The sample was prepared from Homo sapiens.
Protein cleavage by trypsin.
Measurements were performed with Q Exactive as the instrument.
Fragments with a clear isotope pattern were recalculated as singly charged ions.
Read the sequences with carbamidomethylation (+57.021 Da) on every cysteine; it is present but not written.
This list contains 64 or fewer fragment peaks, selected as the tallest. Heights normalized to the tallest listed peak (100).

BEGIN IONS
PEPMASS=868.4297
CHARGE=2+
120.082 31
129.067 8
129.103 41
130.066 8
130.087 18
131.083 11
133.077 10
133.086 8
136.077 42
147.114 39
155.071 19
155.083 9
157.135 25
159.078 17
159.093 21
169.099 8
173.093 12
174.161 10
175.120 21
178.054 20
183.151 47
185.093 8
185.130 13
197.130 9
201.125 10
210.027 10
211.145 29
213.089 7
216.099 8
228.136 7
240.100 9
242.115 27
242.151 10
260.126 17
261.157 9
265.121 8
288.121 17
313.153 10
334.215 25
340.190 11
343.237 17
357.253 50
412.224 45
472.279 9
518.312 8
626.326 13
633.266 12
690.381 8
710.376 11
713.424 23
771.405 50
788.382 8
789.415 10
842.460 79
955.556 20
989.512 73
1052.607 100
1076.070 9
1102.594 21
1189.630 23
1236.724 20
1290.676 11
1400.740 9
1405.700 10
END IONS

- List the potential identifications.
  SATADTSIFAGQNDPLK
Est. probability: 99%

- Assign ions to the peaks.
  m/z 147.114: y1
m/z 357.253: y3
m/z 472.279: y4
m/z 771.405: y7
m/z 989.512: y9
m/z 1102.594: y10
m/z 1189.630: y11
m/z 1290.676: y12
m/z 1405.700: y13
m/z 159.078: b2
m/z 260.126: b3
m/z 129.103: y1-H2O
m/z 130.087: y1-NH3
m/z 242.115: b3-H2O
m/z 313.153: b4-H2O
m/z 131.083: a2
m/z 288.121: internal TAD
m/z 120.082: F immonium

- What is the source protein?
  Microtubule-associated protein 4 (MAP4, P27816), residues 157 to 173.

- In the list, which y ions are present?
  y1, y3, y4, y7, y9, y10, y11, y12 and y13.

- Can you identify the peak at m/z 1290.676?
  m/z 1290.676 is due to y12, that is, the last 12 residues (TSIFAGQNDPLK), charge 1+.

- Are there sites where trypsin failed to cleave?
  There are none.